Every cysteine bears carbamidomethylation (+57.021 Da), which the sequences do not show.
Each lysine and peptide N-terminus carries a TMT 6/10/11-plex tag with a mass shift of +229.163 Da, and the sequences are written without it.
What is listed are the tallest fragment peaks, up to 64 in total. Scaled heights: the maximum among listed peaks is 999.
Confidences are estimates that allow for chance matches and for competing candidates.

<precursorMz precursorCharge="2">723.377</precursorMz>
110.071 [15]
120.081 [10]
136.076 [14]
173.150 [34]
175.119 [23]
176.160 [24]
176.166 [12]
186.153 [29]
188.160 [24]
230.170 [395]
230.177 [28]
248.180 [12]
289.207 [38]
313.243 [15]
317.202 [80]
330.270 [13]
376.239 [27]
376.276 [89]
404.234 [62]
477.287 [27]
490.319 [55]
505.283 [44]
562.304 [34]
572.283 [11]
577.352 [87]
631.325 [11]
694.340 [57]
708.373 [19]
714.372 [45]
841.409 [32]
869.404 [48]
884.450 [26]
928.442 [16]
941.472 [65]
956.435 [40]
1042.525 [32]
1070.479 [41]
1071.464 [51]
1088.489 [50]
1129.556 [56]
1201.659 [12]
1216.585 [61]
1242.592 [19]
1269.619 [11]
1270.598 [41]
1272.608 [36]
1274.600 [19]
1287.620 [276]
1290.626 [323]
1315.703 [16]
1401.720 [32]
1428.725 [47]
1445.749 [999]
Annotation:
376.276 → y(1)+ +K
490.319 → y(2)+ +N
577.352 → y(3)+ +S
884.450 → y(5)+ +CF
941.472 → y(6)+ +G
1042.525 → y(7)+ +T
1129.556 → y(8)+ +S
317.202 → b(1)+ +S
404.234 → b(2)+ +S
505.283 → b(3)+ +T
562.304 → b(4)+ +G
869.404 → b(6)+ +CF
956.435 → b(7)+ +S
1070.479 → b(8)+ +N
289.207 → a(1)+
376.239 → a(2)+
477.287 → a(3)+
841.409 → a(6)+
928.442 → a(7)+
714.372 → precursor-H2O++
1445.749 → precursor+
120.081 → F immonium
230.170 → intact tag
Peptide: SSTGCFSNK
Reliability: confident
Calculated monoisotopic mass: 1444.7386 Da; Intensity explained: 64%; Cleavages seen: 7 of 8; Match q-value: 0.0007; From protein: Plakophilin-1 (PKP1, Q13835); Residues whose order the peaks leave open: C5-F6

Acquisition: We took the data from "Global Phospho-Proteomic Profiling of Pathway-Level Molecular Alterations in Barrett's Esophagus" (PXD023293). Sampled organism(s): Homo sapiens. Sample details: material: esophageal biopsy; multiplexed: Barrett's esophagus, paired adjacent normal and non-Barrett's control biopsies. Enzyme used for proteolysis: trypsin. Run on Q Exactive HF-X. Peaks come from MaxQuant's processed lists, in which most multiply charged fragments are given as 1+.